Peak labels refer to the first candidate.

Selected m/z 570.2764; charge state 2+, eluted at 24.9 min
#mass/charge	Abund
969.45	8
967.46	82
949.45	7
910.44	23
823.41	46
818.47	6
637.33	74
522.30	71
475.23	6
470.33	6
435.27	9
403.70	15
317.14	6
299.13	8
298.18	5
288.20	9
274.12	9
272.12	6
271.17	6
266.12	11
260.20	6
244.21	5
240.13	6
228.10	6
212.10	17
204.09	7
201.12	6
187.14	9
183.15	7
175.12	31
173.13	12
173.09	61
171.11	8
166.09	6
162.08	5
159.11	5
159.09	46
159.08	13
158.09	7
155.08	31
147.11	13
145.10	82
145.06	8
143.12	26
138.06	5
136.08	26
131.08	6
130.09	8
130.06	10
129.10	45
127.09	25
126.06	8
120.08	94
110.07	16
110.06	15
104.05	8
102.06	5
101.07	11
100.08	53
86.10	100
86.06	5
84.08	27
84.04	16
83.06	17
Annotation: 86.10 [imm L/I], 120.08 [imm F], 131.08 [int. TG-CO], 145.06 [int. GS], 145.10 [a2], 155.08 [b2-H2O], 158.09 [y1-NH3], 159.08 [int. TG], 159.09 [imm W], 173.09 [b2], 175.12 [y1], 212.10 [b3-H2O], 271.17 [y2-NH3], 274.12 [int. SW], 288.20 [y2], 299.13 [b4-H2O], 317.14 [b4], 403.70 [y6-NH3++], 435.27 [y3], 475.23 [y8-H2O++], 522.30 [y4], 637.33 [y5], 823.41 [y6], 910.44 [y7], 949.45 [y8-H2O], 967.46 [y8]
First choice: ATGSWDSFLR
Confidence: confident
Other candidates: n/a
PTMs: none | Precursor mass error: -2.2 ppm | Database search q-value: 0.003 | Source protein: Guanine nucleotide-binding protein subunit beta-4 (GNB4, Q9HAV0) | Species: Homo sapiens

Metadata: The sample derives from Homo sapiens. Experimental condition: material: kidney tumour tissue; clinical group: renal cell carcinoma; extract: HLA class I immunopeptides (W6/32 immunoprecipitation); fraction: 6. Was there a digestion step? No, the peptides were measured without protease treatment. Spectra were acquired on Q Exactive HF.